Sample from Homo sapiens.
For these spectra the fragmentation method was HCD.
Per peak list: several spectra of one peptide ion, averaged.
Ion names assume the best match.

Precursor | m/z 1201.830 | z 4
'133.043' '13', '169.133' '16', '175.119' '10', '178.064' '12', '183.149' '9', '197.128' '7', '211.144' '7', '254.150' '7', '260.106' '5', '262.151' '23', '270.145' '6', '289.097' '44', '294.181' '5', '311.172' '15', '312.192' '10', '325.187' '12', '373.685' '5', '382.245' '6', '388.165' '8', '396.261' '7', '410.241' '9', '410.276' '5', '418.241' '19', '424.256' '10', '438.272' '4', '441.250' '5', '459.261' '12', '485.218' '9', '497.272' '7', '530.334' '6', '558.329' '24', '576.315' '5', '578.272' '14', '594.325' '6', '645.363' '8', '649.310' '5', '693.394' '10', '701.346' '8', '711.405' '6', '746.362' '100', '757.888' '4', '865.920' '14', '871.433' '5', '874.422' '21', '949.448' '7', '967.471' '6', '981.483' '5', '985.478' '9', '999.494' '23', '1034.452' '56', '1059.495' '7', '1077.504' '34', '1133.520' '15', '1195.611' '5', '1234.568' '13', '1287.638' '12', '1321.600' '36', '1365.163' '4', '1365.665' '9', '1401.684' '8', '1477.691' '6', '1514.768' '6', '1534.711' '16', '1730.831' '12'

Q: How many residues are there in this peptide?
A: It contains 47 residues.

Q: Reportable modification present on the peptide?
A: Yes, this peptide has carbamidomethylation on C9, carbamidomethylation on C19, carbamidomethylation on C29, carbamidomethylation on C39 and carbamidomethylation on C43.

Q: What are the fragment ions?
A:
175.119  y1 +R
262.151  y2 +S
418.241  y4 +GV
578.272  y5 +C(+57.02)
649.310  y6 +A
746.362  y7 +P
373.685  y7^2
874.422  y8 +Q
1034.452  y9 +C(+57.02)
1133.520  y10 +V
1234.568  y11 +T
1321.600  y12 +S
1477.691  y14 +GV
1534.711  y15 +G
1730.831  y17 +PV
865.920  y17^2
1059.495  y20^2 +VC(+57.02)Q
1365.163  y27^2
211.144  b2 +PL
312.192  b3 +T
459.261  b4 +F
558.329  b5 +V
645.363  b6 +S
949.448  b9 +SGC(+57.02)
1077.504  b10 +Q
1287.638  b12 +PL
1401.684  b14 +GG
1514.768  b15 +I
294.181  b3-H2O
441.250  b4-H2O
183.149  a2
530.334  a5
169.133  int. PV-CO
197.128  int. PV
254.150  int. PVG
260.106  int. VC(+57.02)
289.097  int. C(+57.02)Q
311.172  int. PVGG
325.187  int. QPV
388.165  int. VC(+57.02)Q
410.241  int. PVGGV
424.256  int. PVGGI
438.272  int. PLGGI
485.218  int. VC(+57.02)QP
497.272  int. PVGGVS
133.043  Imm-C(cam)
1365.665  y27^2 13C

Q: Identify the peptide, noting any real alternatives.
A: PLTFVSSGC(+57.02)QPLGGISSVC(+57.02)QPVGGISTVC(+57.02)QPVGGVSTVC(+57.02)QPAC(+57.02)GVSR (very high, 99%)

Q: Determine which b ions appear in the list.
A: b2, b3, b4, b5, b6, b9, b10, b12, b14 and b15.

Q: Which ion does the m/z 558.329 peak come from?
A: At m/z 558.329: b5, corresponding to the first 5 residues (PLTFV), charge 1+.

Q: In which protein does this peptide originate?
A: Keratin-associated protein 11-1 (KRTAP11-1, Q8IUC1), residues 103 to 149.